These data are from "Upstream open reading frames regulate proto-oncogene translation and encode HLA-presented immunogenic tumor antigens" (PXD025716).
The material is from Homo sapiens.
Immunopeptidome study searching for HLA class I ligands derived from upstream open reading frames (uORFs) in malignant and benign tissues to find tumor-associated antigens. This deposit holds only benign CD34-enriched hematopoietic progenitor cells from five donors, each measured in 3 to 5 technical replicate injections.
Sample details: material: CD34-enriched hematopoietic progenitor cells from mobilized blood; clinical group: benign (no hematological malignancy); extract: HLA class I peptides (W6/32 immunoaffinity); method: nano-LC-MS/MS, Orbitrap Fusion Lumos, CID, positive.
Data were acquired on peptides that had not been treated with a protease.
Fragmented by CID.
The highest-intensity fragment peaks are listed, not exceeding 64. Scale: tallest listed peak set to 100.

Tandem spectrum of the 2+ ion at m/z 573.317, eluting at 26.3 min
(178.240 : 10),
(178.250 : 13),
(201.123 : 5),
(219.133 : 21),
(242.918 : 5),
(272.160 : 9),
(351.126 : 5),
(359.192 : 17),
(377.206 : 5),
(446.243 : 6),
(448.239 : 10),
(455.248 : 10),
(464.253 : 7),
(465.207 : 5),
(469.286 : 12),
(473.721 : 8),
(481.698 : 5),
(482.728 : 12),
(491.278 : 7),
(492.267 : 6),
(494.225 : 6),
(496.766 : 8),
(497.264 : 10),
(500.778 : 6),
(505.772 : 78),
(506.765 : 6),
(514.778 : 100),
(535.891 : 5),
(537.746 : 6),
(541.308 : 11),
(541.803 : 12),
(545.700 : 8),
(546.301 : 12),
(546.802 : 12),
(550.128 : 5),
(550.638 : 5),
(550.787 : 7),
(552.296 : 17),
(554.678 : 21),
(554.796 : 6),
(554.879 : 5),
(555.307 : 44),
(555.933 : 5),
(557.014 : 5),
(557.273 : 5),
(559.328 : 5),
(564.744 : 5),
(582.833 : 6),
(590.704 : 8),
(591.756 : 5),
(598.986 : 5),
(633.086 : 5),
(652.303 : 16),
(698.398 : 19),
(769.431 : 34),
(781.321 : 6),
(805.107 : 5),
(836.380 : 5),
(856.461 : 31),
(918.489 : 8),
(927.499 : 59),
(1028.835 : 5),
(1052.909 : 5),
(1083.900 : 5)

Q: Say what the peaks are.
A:
  219.133 y2 +TV
  377.206 y4 +SA
  448.239 y5 +A
  918.489 y9
  469.286 b4
  698.398 b6 +TQ
  769.431 b7 +A
  856.461 b8 +S
  927.499 b9 +A
  464.253 b9++
  514.778 b10++ +T
  201.123 y2-H2O
  272.160 y3-H2O
  359.192 y4-H2O
  455.248 b9-H2O++
  505.772 b10-H2O++

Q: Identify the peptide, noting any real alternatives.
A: ARLQTQASATV
Estimated confidence: very strong, 99%

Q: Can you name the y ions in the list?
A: y2, y4, y5 and y9.

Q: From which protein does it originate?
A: Vigilin (HDLBP, Q00341), residues 145 to 155.